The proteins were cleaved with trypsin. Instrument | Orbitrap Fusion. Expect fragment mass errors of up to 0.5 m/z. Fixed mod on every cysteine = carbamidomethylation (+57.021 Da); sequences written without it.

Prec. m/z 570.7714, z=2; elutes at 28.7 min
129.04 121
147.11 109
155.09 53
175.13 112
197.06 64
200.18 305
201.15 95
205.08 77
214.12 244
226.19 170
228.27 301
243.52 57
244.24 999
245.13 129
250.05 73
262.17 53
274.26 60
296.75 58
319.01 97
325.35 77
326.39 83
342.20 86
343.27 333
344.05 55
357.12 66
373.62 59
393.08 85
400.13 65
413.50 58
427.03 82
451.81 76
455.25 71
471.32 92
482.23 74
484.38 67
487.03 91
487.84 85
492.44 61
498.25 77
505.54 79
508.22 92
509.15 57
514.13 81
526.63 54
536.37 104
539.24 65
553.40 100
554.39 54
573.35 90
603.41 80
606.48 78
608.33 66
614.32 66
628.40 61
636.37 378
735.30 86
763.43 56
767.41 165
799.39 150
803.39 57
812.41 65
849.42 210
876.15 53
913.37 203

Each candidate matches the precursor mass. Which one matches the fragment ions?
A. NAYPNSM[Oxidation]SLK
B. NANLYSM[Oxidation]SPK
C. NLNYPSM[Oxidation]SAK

C
Ion types: b and y; matched: 2 for A, 4 for B and 12 for C.

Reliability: 0.99
Matched peaks: 129.04 = y1-18; 147.11 = y1; 200.18 = a2; 228.27 = b2; 342.20 = b3; 539.24 = y5; 636.37 = y6; 799.39 = y7; 913.37 = y8